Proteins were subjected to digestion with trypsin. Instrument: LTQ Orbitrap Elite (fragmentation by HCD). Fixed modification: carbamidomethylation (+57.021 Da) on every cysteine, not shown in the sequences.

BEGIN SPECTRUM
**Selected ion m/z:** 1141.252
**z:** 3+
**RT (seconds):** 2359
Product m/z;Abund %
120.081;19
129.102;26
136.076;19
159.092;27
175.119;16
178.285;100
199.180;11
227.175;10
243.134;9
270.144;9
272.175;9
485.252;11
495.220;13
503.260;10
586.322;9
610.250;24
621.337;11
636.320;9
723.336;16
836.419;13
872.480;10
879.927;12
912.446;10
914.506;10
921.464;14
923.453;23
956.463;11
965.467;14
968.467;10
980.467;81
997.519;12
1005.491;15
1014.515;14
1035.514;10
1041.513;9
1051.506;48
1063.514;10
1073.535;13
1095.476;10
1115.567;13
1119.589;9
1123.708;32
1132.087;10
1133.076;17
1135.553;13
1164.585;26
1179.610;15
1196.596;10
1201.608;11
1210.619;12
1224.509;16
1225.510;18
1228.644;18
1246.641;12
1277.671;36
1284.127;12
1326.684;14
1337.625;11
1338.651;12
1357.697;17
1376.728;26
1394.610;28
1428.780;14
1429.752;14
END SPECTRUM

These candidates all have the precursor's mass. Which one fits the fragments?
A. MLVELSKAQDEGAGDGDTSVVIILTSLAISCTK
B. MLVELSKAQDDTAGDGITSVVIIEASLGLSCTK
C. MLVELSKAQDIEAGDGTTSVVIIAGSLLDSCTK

(C)
Matched b and y ions per candidate: 4 for A, 5 for B and 17 for C.

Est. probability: 0.99
Labelled peaks: {"y(1)-H2O": 129.102, "y(4)": 495.220, "b(5)": 586.322, "y(5)": 610.250, "y(6)": 723.336, "y(7)": 836.419, "b(8)": 872.480, "b(17)^2": 879.927, "b(18)-H2O^2": 921.464, "y(8)": 923.453, "b(19)-NH3^2": 965.467, "y(9)": 980.467, "y(20)^2": 997.519, "b(20)-H2O^2": 1014.515, "y(10)": 1051.506, "b(10)": 1115.567, "y(11)": 1164.585, "b(11)": 1228.644, "y(12)": 1277.671, "b(12)": 1357.697, "y(13)": 1376.728}